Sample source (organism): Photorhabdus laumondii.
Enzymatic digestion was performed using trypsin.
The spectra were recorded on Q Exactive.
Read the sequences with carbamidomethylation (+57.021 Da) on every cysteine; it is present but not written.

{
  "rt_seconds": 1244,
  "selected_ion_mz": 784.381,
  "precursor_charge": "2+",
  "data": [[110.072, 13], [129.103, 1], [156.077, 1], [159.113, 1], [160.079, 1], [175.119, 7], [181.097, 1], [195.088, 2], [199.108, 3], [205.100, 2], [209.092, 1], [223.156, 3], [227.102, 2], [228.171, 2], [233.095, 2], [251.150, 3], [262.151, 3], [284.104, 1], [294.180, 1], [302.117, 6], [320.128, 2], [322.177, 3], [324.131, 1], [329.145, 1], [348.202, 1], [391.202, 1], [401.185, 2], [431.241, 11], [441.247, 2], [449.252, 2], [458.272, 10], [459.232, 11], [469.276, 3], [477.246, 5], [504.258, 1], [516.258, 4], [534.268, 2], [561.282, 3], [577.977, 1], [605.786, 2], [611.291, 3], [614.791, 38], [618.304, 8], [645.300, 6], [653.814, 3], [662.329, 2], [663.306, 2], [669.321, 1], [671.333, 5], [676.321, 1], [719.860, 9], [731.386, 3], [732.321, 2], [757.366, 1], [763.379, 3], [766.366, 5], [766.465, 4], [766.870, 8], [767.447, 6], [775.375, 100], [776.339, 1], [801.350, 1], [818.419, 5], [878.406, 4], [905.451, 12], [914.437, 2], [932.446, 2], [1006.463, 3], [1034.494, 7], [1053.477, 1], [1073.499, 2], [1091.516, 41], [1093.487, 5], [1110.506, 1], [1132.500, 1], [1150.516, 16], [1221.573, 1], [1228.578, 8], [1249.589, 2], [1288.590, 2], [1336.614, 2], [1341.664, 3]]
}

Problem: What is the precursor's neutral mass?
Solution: Applying (m/z − 1.00728) × 2 yields 1566.747 Da.

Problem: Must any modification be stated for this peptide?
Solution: No, none.

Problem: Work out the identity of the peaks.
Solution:
* 175.12 = y1
* 262.15 = y2
* 458.27 = y4
* 618.30 = y5
* 731.39 = y6
* 818.42 = y7
* 905.45 = y8
* 1034.49 = y9
* 1091.52 = y10
* 1228.58 = y11
* 614.79 = y11^2
* 1341.66 = y12
* 671.33 = y12^2
* 719.86 = y13^2
* 227.10 = b2
* 477.25 = b4
* 534.27 = b5
* 663.31 = b6
* 653.81 = b12^2
* 441.25 = y4-NH3
* 1073.50 = y10-H2O
* 605.79 = y11-H2O^2
* 662.33 = y12-H2O^2
* 209.09 = b2-H2O
* 322.18 = b3-H2O
* 459.23 = b4-H2O
* 516.26 = b5-H2O
* 645.30 = b6-H2O
* 932.45 = b9-H2O
* 1288.59 = b12-H2O
* 199.11 = a2
* 449.25 = a4
* 775.38 = precursor-H2O^2
* 195.09 = internal HG
* 223.16 = internal LH-CO
* 251.15 = internal LH
* 324.13 = internal HGE
* 348.20 = internal PLH
* 110.07 = H immonium

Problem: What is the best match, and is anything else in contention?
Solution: EPLHGESSICPVSR (almost certain, 99%)
Probable co-eluting peptide: MTSVGSQDTTGPMTR/2 at m/z 784.85, with b2 233.10, b3 320.13, y4 504.26, y5 561.28, y7 763.38, y8 878.41, y9 1006.46, y10 1093.49, y11 1150.52, y12 1249.59, y13 1336.61